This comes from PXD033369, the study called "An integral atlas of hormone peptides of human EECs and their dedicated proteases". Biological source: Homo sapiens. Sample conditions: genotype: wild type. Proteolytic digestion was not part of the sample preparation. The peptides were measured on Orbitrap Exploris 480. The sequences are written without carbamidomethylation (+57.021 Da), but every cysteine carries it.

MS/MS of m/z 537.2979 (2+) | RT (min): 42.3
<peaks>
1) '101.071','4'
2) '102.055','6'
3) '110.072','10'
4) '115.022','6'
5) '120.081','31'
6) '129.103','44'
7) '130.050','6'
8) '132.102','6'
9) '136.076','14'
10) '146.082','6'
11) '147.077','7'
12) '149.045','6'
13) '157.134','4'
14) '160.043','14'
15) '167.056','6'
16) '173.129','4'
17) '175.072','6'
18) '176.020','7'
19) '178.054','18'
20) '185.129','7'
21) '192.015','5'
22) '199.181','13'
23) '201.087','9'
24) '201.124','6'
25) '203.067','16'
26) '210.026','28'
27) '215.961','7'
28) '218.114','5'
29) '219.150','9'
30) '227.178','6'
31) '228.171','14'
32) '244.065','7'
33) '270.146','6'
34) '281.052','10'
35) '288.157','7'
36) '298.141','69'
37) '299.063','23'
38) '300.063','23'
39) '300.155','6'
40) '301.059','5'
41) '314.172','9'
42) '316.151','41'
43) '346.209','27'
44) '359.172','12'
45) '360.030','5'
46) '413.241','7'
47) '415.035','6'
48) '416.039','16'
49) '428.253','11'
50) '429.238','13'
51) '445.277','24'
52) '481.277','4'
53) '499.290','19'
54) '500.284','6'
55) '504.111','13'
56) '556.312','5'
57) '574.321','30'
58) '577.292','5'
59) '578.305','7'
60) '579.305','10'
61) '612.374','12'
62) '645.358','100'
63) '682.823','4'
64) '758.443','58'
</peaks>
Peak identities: {"y1": 147.077, "y2": 218.114, "y3": 346.209, "y4": 445.277, "y5": 574.321, "y6": 645.358, "y7": 758.443, "b2": 203.067, "b3": 316.151, "b4": 429.238, "y1-NH3": 130.050, "y2-NH3": 201.087, "y4-NH3": 428.253, "y5-H2O": 556.312, "b3-H2O": 298.141, "a2": 175.072, "a3": 288.157, "int. IA-CO": 157.134, "int. SI-CO": 173.129, "int. IA": 185.129, "int. II-CO": 199.181, "int. SI": 201.124, "int. II": 227.178, "int. VK": 228.171, "int. AEV": 300.155, "int. IAE": 314.172, "int. IAEV": 413.241, "Q immonium": 101.071, "E immonium": 102.055}
Assignment: DSIIAEVKAQ
Confidence: confident, 99%
Next best: none close
Precursor error: +4.5 ppm
Bond coverage: 8 of 9
Measured neutral mass: 1072.581 Da